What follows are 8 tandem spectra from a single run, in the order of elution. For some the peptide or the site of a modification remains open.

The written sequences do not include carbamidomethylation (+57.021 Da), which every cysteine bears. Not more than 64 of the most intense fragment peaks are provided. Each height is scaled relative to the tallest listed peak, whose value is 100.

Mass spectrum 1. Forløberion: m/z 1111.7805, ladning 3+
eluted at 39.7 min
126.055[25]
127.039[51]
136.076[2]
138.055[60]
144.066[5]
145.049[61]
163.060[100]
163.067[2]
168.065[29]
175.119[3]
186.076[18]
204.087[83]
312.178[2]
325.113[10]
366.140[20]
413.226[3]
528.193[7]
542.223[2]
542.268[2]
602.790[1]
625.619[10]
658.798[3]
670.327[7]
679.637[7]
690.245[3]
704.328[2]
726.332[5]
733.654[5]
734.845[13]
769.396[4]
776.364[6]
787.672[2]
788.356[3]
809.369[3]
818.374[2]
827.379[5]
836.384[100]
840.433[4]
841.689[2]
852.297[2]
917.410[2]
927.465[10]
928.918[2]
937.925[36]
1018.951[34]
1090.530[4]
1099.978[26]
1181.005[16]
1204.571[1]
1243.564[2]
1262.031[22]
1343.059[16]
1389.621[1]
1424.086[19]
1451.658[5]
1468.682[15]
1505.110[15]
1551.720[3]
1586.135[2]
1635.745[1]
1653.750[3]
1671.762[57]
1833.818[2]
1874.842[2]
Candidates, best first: {"YTN[+1864.6342]YSAVQETHR": "90%"}
Elemental formula: C133H209N21O77
Monoisotopic mass: 3332.3084 Da
Backbone bonds with an ion: 10 of 11
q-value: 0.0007
Peak assignments:
126.055[25] unknown
127.039[51] unknown
136.076[2] imm(Y)
138.055[60] oxonium HexNAc fragment
144.066[5] oxonium HexNAc fragment
145.049[61] unknown
163.060[100] unknown
163.067[2] unknown
168.065[29] oxonium HexNAc-2H2O
175.119[3] y1
186.076[18] oxonium HexNAc-H2O
204.087[83] oxonium HexNAc
312.178[2] y2
325.113[10] unknown
366.140[20] oxonium HexHexNAc
413.226[3] y3
528.193[7] oxonium Hex2HexNAc
542.223[2] b4
542.268[2] y4
602.790[1] y10²⁺
625.619[10] Y2³⁺
658.798[3] unknown
670.327[7] y5
679.637[7] Y3³⁺
690.245[3] unknown
704.328[2] unknown
726.332[5] unknown
733.654[5] Y4³⁺
734.845[13] Y0²⁺
769.396[4] y6
776.364[6] unknown
787.672[2] Y5³⁺
788.356[3] unknown
809.369[3] unknown
818.374[2] unknown
827.379[5] unknown
836.384[100] Y1²⁺
840.433[4] y7
841.689[2] unknown
852.297[2] unknown
917.410[2] unknown
927.465[10] y8
928.918[2] unknown
937.925[36] Y2²⁺
1018.951[34] Y3²⁺
1090.530[4] y9
1099.978[26] Y4²⁺
1181.005[16] Y5²⁺
1204.571[1] y10
1243.564[2] unknown
1262.031[22] unknown
1343.059[16] unknown
1389.621[1] unknown
1424.086[19] unknown
1451.658[5] unknown
1468.682[15] Y0
1505.110[15] unknown
1551.720[3] unknown
1586.135[2] unknown
1635.745[1] unknown
1653.750[3] unknown
1671.762[57] Y1
1833.818[2] unknown
1874.842[2] Y2

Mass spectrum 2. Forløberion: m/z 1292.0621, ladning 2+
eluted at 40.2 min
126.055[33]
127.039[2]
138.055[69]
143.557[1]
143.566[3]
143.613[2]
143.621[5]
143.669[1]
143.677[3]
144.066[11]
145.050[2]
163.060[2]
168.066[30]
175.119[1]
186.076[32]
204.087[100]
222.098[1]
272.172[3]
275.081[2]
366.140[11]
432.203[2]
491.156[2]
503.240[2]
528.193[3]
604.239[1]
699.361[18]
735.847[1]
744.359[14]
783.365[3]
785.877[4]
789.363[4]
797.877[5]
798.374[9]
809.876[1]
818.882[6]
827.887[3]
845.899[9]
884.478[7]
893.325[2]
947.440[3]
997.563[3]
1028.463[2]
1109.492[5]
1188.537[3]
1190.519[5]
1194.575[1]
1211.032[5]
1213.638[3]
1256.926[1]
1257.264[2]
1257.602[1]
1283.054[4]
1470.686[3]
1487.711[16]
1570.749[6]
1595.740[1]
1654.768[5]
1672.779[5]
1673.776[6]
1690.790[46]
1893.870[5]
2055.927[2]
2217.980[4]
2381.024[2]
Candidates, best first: {"N[+1095.3966]CSEIGKPVACPR": "90%"}
Elemental formula: C102H171N23O50S2
Monoisotopic mass: 2582.0987 Da
Backbone bonds with an ion: 8 of 12
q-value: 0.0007
Protein's organism: Bombyx mori
Peak assignments:
126.055[33] unknown
127.039[2] unknown
138.055[69] oxonium HexNAc fragment
143.557[1] unknown
143.566[3] unknown
143.613[2] unknown
143.621[5] unknown
143.669[1] unknown
143.677[3] unknown
144.066[11] oxonium HexNAc fragment
145.050[2] unknown
163.060[2] unknown
168.066[30] oxonium HexNAc-2H2O
175.119[1] y1
186.076[32] oxonium HexNAc-H2O
204.087[100] oxonium HexNAc
222.098[1] unknown
272.172[3] y2
275.081[2] b2
366.140[11] oxonium HexHexNAc
432.203[2] y3
491.156[2] b4
503.240[2] y4
528.193[3] oxonium Hex2HexNAc
604.239[1] b5
699.361[18] y6
735.847[1] unknown
744.359[14] Y0²⁺
783.365[3] unknown
785.877[4] unknown
789.363[4] b7
797.877[5] unknown
798.374[9] unknown
809.876[1] unknown
818.882[6] unknown
827.887[3] unknown
845.899[9] Y1²⁺
884.478[7] y8
893.325[2] unknown
947.440[3] Y2²⁺
997.563[3] y9
1028.463[2] Y3²⁺
1109.492[5] Y4²⁺
1188.537[3] unknown
1190.519[5] Y5²⁺
1194.575[1] unknown
1211.032[5] unknown
1213.638[3] y11
1256.926[1] unknown
1257.264[2] unknown
1257.602[1] unknown
1283.054[4] unknown
1470.686[3] unknown
1487.711[16] Y0
1570.749[6] unknown
1595.740[1] unknown
1654.768[5] unknown
1672.779[5] unknown
1673.776[6] unknown
1690.790[46] Y1
1893.870[5] Y2
2055.927[2] Y3
2217.980[4] Y4
2381.024[2] unknown

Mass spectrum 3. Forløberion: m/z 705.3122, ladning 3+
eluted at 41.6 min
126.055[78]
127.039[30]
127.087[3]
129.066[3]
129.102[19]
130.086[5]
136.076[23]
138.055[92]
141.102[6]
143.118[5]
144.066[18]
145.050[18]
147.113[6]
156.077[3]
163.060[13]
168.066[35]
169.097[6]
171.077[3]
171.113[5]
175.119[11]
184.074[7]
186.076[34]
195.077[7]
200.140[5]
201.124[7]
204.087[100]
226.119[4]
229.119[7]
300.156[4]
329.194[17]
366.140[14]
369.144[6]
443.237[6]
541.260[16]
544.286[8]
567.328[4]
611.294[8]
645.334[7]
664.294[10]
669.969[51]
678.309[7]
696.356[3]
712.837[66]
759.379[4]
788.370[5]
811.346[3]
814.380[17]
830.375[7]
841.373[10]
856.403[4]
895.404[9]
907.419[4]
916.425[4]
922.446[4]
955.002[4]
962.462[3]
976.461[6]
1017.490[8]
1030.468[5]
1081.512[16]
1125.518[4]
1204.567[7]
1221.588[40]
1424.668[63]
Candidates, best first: {"LGEYNTTNPGR plus an N-glycan near 892 Da; its composition is open": "90%"}
Peak assignments:
126.055[78] unknown
127.039[30] unknown
127.087[3] unknown
129.066[3] unknown
129.102[19] unknown
130.086[5] unknown
136.076[23] imm(Y)
138.055[92] oxonium HexNAc fragment
141.102[6] unknown
143.118[5] a2
144.066[18] oxonium HexNAc fragment
145.050[18] unknown
147.113[6] unknown
156.077[3] unknown
163.060[13] unknown
168.066[35] oxonium HexNAc-2H2O
169.097[6] unknown
171.077[3] unknown
171.113[5] b2
175.119[11] y1
184.074[7] unknown
186.076[34] oxonium HexNAc-H2O
195.077[7] unknown
200.140[5] unknown
201.124[7] unknown
204.087[100] oxonium HexNAc
226.119[4] unknown
229.119[7] unknown
300.156[4] b3
329.194[17] y3
366.140[14] oxonium HexHexNAc
369.144[6] unknown
443.237[6] y4
541.260[16] unknown
544.286[8] y5
567.328[4] unknown
611.294[8] Y0²⁺
645.334[7] y6
664.294[10] unknown
669.969[51] unknown
678.309[7] b6
696.356[3] unknown
712.837[66] Y1²⁺
759.379[4] y7
788.370[5] unknown
811.346[3] unknown
814.380[17] Y2²⁺
830.375[7] unknown
841.373[10] unknown
856.403[4] unknown
895.404[9] Y3²⁺
907.419[4] unknown
916.425[4] unknown
922.446[4] y8
955.002[4] unknown
962.462[3] unknown
976.461[6] unknown
1017.490[8] unknown
1030.468[5] unknown
1081.512[16] unknown
1125.518[4] unknown
1204.567[7] unknown
1221.588[40] Y0
1424.668[63] Y1

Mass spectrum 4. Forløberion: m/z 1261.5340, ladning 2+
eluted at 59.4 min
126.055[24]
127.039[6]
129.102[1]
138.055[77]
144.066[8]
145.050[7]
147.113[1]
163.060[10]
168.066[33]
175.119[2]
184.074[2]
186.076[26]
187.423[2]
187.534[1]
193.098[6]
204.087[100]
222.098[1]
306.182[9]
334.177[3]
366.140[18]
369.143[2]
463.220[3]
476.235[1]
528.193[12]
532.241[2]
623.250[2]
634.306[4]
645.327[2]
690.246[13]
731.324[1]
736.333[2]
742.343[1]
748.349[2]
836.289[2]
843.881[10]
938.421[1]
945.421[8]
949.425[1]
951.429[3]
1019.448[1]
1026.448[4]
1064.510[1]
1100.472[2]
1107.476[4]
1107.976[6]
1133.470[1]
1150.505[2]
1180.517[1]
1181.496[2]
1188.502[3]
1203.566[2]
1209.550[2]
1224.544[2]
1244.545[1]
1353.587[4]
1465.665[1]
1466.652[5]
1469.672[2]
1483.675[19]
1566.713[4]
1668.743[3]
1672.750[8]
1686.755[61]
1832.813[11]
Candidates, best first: no confident match

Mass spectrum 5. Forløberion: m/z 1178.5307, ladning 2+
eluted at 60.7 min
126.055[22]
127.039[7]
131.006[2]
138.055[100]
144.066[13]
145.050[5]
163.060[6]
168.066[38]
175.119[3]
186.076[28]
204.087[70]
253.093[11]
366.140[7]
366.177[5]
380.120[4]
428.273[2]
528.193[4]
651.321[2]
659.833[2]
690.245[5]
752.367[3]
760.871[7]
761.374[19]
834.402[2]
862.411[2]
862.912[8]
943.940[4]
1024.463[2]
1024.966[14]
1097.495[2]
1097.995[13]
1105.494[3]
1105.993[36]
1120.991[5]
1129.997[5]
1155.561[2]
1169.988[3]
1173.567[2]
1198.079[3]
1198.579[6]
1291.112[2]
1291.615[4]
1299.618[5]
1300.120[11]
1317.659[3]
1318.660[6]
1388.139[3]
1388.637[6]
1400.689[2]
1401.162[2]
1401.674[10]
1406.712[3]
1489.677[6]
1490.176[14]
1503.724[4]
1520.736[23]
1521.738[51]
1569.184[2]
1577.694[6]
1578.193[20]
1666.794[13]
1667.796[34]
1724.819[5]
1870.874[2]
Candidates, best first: {"DHLNTVYNVSR carrying about 1038 Da of N-glycan of unsettled composition": "90%"}
Peak assignments:
126.055[22] unknown
127.039[7] unknown
131.006[2] unknown
138.055[100] oxonium HexNAc fragment
144.066[13] oxonium HexNAc fragment
145.050[5] unknown
163.060[6] unknown
168.066[38] oxonium HexNAc-2H2O
175.119[3] y1
186.076[28] oxonium HexNAc-H2O
204.087[70] oxonium HexNAc
253.093[11] b2
366.140[7] oxonium HexHexNAc
366.177[5] b3
380.120[4] unknown
428.273[2] unknown
528.193[4] oxonium Hex2HexNAc
651.321[2] unknown
659.833[2] unknown
690.245[5] unknown
752.367[3] unknown
760.871[7] Y1²⁺
761.374[19] unknown
834.402[2] unknown
862.411[2] Y2²⁺
862.912[8] unknown
943.940[4] unknown
1024.463[2] Y4²⁺
1024.966[14] unknown
1097.495[2] unknown
1097.995[13] unknown
1105.494[3] Y5²⁺
1105.993[36] unknown
1120.991[5] unknown
1129.997[5] unknown
1155.561[2] unknown
1169.988[3] unknown
1173.567[2] unknown
1198.079[3] unknown
1198.579[6] unknown
1291.112[2] unknown
1291.615[4] unknown
1299.618[5] unknown
1300.120[11] unknown
1317.659[3] Y0
1318.660[6] unknown
1388.139[3] unknown
1388.637[6] unknown
1400.689[2] unknown
1401.162[2] unknown
1401.674[10] unknown
1406.712[3] unknown
1489.677[6] unknown
1490.176[14] unknown
1503.724[4] unknown
1520.736[23] Y1
1521.738[51] unknown
1569.184[2] unknown
1577.694[6] unknown
1578.193[20] unknown
1666.794[13] Y1+Fuc
1667.796[34] unknown
1724.819[5] unknown
1870.874[2] unknown

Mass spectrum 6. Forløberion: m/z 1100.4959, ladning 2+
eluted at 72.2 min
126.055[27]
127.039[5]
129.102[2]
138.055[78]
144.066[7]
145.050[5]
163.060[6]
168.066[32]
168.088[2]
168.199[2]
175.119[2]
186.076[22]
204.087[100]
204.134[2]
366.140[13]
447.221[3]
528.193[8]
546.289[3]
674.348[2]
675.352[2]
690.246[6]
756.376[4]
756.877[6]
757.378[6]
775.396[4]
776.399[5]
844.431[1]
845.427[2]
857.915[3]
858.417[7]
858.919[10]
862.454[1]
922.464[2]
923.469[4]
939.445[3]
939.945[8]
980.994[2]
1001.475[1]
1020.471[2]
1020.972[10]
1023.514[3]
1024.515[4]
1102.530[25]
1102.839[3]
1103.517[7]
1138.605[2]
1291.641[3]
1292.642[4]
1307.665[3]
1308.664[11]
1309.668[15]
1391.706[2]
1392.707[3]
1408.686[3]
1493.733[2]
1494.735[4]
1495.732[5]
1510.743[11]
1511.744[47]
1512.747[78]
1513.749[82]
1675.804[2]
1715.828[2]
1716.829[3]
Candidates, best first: {"GN[+892.3172]ITFTQVQDGK": "90%"}
Elemental formula: C90H146N18O45
Monoisotopic mass: 2198.9689 Da
Backbone bonds with an ion: 7 of 11
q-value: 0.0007
Peak assignments:
126.055[27] unknown
127.039[5] unknown
129.102[2] y1-H2O
138.055[78] oxonium HexNAc fragment
144.066[7] oxonium HexNAc fragment
145.050[5] unknown
163.060[6] unknown
168.066[32] oxonium HexNAc-2H2O
168.088[2] unknown
168.199[2] unknown
175.119[2] unknown
186.076[22] oxonium HexNAc-H2O
204.087[100] oxonium HexNAc
204.134[2] y2
366.140[13] oxonium HexHexNAc
447.221[3] y4
528.193[8] oxonium Hex2HexNAc
546.289[3] y5
674.348[2] y6
675.352[2] unknown
690.246[6] unknown
756.376[4] unknown
756.877[6] unknown
757.378[6] y7-H2O
775.396[4] y7
776.399[5] unknown
844.431[1] unknown
845.427[2] unknown
857.915[3] unknown
858.417[7] unknown
858.919[10] unknown
862.454[1] unknown
922.464[2] y8
923.469[4] unknown
939.445[3] unknown
939.945[8] unknown
980.994[2] unknown
1001.475[1] unknown
1020.471[2] unknown
1020.972[10] unknown
1023.514[3] y9
1024.515[4] unknown
1102.530[25] unknown
1102.839[3] unknown
1103.517[7] unknown
1138.605[2] unknown
1291.641[3] unknown
1292.642[4] unknown
1307.665[3] Y0
1308.664[11] unknown
1309.668[15] unknown
1391.706[2] unknown
1392.707[3] unknown
1408.686[3] unknown
1493.733[2] unknown
1494.735[4] unknown
1495.732[5] unknown
1510.743[11] Y1
1511.744[47] unknown
1512.747[78] unknown
1513.749[82] unknown
1675.804[2] unknown
1715.828[2] unknown
1716.829[3] unknown

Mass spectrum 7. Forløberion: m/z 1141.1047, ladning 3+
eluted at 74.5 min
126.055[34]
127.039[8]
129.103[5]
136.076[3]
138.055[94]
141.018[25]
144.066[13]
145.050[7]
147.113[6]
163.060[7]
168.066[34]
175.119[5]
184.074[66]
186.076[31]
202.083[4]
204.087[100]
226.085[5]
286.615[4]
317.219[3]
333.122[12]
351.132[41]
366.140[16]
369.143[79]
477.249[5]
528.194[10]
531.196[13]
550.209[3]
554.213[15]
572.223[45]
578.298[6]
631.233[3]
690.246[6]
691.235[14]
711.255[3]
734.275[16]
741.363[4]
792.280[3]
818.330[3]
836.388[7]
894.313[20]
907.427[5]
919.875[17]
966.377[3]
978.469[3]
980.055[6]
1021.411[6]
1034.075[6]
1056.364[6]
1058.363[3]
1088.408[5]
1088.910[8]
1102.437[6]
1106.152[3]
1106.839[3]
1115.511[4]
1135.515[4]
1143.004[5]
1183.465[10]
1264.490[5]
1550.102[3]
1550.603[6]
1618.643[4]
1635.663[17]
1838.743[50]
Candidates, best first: {"SNEDDYGN[+1784.6344]YTCGLK as its M+1 isotope": "90%"}
Elemental formula: C135H210N22O78S
Monoisotopic mass: 3419.2863 Da
Backbone bonds with an ion: 6 of 13
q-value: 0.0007
Peak assignments:
126.055[34] unknown
127.039[8] unknown
129.103[5] y1-H2O
136.076[3] imm(Y)
138.055[94] oxonium HexNAc fragment
141.018[25] unknown
144.066[13] oxonium HexNAc fragment
145.050[7] unknown
147.113[6] y1
163.060[7] unknown
168.066[34] oxonium HexNAc-2H2O
175.119[5] unknown
184.074[66] b2-H2O
186.076[31] oxonium HexNAc-H2O
202.083[4] b2
204.087[100] oxonium HexNAc
226.085[5] unknown
286.615[4] unknown
317.219[3] y3
333.122[12] unknown
351.132[41] unknown
366.140[16] oxonium HexHexNAc
369.143[79] unknown
477.249[5] y4
528.194[10] oxonium Hex2HexNAc
531.196[13] unknown
550.209[3] unknown
554.213[15] unknown
572.223[45] unknown
578.298[6] y5
631.233[3] unknown
690.246[6] unknown
691.235[14] unknown
711.255[3] unknown
734.275[16] unknown
741.363[4] y6
792.280[3] unknown
818.330[3] Y0²⁺
836.388[7] unknown
894.313[20] unknown
907.427[5] unknown
919.875[17] Y1²⁺
966.377[3] unknown
978.469[3] unknown
980.055[6] unknown
1021.411[6] Y2²⁺
1034.075[6] unknown
1056.364[6] unknown
1058.363[3] b9
1088.408[5] unknown
1088.910[8] unknown
1102.437[6] Y3²⁺
1106.152[3] unknown
1106.839[3] unknown
1115.511[4] unknown
1135.515[4] unknown
1143.004[5] unknown
1183.465[10] Y4²⁺
1264.490[5] Y5²⁺
1550.102[3] unknown
1550.603[6] unknown
1618.643[4] unknown
1635.663[17] Y0
1838.743[50] Y1

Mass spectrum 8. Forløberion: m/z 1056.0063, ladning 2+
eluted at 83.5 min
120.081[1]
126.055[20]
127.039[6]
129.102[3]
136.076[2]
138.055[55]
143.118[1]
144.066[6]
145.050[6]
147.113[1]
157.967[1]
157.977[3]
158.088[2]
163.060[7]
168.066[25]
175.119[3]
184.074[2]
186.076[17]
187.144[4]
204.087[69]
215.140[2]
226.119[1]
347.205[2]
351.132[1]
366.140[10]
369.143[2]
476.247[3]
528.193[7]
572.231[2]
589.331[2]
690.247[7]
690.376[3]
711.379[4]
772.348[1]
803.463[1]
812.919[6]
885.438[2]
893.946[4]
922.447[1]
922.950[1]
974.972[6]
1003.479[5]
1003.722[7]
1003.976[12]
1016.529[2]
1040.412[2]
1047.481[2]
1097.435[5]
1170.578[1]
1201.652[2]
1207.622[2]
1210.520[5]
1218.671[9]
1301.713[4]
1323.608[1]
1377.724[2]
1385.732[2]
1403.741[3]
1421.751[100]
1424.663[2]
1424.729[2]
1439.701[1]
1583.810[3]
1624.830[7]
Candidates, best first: {"TISNLTIEATR carrying about 892 Da of N-glycan of unsettled composition": "90%"}
Peak assignments:
120.081[1] unknown
126.055[20] unknown
127.039[6] unknown
129.102[3] unknown
136.076[2] unknown
138.055[55] oxonium HexNAc fragment
143.118[1] unknown
144.066[6] oxonium HexNAc fragment
145.050[6] unknown
147.113[1] unknown
157.967[1] unknown
157.977[3] unknown
158.088[2] unknown
163.060[7] unknown
168.066[25] oxonium HexNAc-2H2O
175.119[3] y1
184.074[2] unknown
186.076[17] oxonium HexNAc-H2O
187.144[4] a2
204.087[69] oxonium HexNAc
215.140[2] b2
226.119[1] unknown
347.205[2] y3
351.132[1] unknown
366.140[10] oxonium HexHexNAc
369.143[2] unknown
476.247[3] y4
528.193[7] oxonium Hex2HexNAc
572.231[2] unknown
589.331[2] y5
690.247[7] unknown
690.376[3] y6
711.379[4] Y1²⁺
772.348[1] unknown
803.463[1] y7
812.919[6] Y2²⁺
885.438[2] unknown
893.946[4] Y3²⁺
922.447[1] unknown
922.950[1] unknown
974.972[6] Y4²⁺
1003.479[5] unknown
1003.722[7] unknown
1003.976[12] unknown
1016.529[2] unknown
1040.412[2] unknown
1047.481[2] unknown
1097.435[5] unknown
1170.578[1] unknown
1201.652[2] unknown
1207.622[2] unknown
1210.520[5] unknown
1218.671[9] Y0
1301.713[4] unknown
1323.608[1] unknown
1377.724[2] unknown
1385.732[2] unknown
1403.741[3] unknown
1421.751[100] Y1
1424.663[2] unknown
1424.729[2] unknown
1439.701[1] unknown
1583.810[3] unknown
1624.830[7] Y2

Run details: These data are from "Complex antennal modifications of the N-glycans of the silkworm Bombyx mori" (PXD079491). Sample: Bombyx mori. Conditions of this sample: extract: HILIC glycopeptide enrichment, trypsin in-solution digest. Cleavage enzyme: trypsin. MS/MS on Q Exactive HF, fragmentation by HCD.